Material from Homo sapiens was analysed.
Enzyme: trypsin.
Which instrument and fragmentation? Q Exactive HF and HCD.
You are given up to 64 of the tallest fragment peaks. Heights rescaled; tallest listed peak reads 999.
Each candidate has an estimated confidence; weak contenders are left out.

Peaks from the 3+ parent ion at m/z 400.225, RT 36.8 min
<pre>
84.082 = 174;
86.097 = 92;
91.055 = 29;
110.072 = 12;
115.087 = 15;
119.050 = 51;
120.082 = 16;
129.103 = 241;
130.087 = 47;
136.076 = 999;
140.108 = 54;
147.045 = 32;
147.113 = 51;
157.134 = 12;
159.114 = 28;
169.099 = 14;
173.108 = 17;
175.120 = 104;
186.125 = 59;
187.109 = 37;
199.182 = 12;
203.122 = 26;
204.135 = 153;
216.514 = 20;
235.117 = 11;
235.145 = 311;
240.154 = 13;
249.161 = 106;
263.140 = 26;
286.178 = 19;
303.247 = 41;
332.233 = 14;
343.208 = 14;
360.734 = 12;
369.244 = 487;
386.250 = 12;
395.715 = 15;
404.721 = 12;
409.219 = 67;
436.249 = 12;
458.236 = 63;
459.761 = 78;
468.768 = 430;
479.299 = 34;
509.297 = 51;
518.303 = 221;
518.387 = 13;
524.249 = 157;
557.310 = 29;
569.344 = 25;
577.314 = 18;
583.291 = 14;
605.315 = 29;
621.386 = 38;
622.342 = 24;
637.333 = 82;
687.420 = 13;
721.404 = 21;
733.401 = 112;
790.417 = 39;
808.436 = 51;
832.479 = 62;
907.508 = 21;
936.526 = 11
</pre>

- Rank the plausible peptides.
  YVSVRDFKGK - very strong, 99%

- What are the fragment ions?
  * 84.082 = Imm-K-NH3
* 120.082 = Imm-F
* 129.103 = y(1)-H2O
* 130.087 = y(1)-NH3
* 136.076 = Imm-Y
* 147.113 = y(1)
* 186.125 = y(2)-H2O
* 187.109 = y(2)-NH3
* 204.135 = y(2)
* 235.145 = a(2)
* 240.154 = y(4)^2
* 263.140 = b(2)
* 286.178 = int VSV
* 332.233 = y(3)
* 343.208 = int SVR
* 458.236 = int SVRD
* 459.761 = y(8)-H2O^2
* 468.768 = y(8)^2
* 479.299 = y(4)
* 509.297 = y(9)-H2O^2
* 518.303 = y(9)^2
* 733.401 = y(6)-NH3
* 936.526 = y(8)

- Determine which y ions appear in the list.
  y1, y2, y3, y4, y8 and y9.

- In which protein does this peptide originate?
  Activated RNA polymerase II transcriptional coactivator p15 (SUB1, P53999), residues 71 to 80.

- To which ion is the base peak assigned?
  The annotation at m/z 136.076 is Imm-Y, which stands for the immonium ion of tyrosine.